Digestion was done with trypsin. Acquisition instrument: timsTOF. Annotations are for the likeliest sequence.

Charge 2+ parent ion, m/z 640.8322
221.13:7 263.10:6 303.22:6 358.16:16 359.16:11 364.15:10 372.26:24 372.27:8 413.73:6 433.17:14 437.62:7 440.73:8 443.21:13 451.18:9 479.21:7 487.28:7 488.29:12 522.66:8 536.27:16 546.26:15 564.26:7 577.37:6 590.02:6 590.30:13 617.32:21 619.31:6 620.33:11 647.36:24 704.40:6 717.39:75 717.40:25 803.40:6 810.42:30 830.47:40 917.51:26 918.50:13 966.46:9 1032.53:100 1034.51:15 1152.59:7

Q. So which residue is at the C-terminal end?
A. K, that is, lysine.

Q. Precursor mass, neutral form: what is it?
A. 1279.650 Da, i.e. (m/z − 1.00728) × 2.

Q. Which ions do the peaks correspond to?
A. 372.26 y(3) +PKK, 487.28 y(4) +D, 717.39 y(6) +VM, 830.47 y(7) +I, 917.51 y(8) +S, 1032.53 y(9) +D, 590.30 y(10)++ +F, 364.15 b(3) +TFD, 451.18 b(4) +S, 564.26 b(5) +I, 433.17 b(4)-H2O, 546.26 b(5)-H2O, 536.27 a(5)

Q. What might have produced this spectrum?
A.
1. TFDSIVMDPKK - 99%